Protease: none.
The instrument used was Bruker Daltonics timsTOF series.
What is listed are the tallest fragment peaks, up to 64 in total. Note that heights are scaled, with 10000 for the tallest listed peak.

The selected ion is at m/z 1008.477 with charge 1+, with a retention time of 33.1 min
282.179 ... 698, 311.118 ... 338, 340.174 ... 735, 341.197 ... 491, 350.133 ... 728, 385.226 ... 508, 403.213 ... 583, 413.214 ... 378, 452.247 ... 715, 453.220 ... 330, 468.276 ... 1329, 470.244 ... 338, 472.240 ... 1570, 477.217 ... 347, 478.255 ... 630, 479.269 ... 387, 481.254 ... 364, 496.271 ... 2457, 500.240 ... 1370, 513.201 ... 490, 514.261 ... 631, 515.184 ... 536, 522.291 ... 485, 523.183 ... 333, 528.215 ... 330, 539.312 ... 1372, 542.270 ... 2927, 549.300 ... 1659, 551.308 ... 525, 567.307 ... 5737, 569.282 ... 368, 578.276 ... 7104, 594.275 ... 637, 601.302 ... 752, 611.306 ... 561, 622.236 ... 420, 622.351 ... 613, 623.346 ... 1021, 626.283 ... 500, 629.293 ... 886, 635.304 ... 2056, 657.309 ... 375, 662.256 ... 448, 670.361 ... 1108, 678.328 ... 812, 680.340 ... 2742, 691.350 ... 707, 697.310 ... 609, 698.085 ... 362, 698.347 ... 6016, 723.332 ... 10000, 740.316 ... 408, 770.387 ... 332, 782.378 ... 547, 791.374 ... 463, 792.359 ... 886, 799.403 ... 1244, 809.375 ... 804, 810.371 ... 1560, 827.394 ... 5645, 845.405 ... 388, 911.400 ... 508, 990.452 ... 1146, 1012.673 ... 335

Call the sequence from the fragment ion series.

Neutral precursor mass: 1007.470 Da, from m/z 1008.477 at charge 1+.

In the y series, reading runs from the C-terminus and begins at water plus a proton (19.018):
y2 311.118: +292.100 = tentatively E + Y, order unknown
y4 513.201: +202.083 = tentatively A + M, or C + V, or T + T, order unknown
y5 626.283: +113.082 = L/I
y6 723.332: +97.049 = P
y7 810.371: +87.039 = S
y8 911.400: +101.029 = T
Subtract the last y ion from the whole peptide (MH+): 97.08 = P

b series from the N-terminal end, starting value H+ (1.007):
b? 496.271: +495.264 = a stretch of undetermined residues
b? 567.307: +71.036 = A
b? 698.347: +131.040 = M
b? 827.394: +129.047 = E
End of the b ladder to MH+ - H2O: 163.07 = Y

Calculated mass 1007.463 Da; matched peptide PTSPLAMEY. Caveat: nothing in these steps tells L from I.

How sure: 0.90
Peak annotations:
mz,ion
282.18,internal-PLA
311.12,y2
413.21,internal-PLAM
468.28,a5
478.26,b5-H2O
496.27,b5
513.20,y4
539.31,a6
549.30,b6-H2O
567.31,b6
626.28,y5
670.36,a7
680.34,b7-H2O
698.35,b7
723.33,y6
792.36,y7-H2O
799.40,a8
809.38,b8-H2O
810.37,y7
827.39,b8
911.40,y8
990.45,precursor-H2O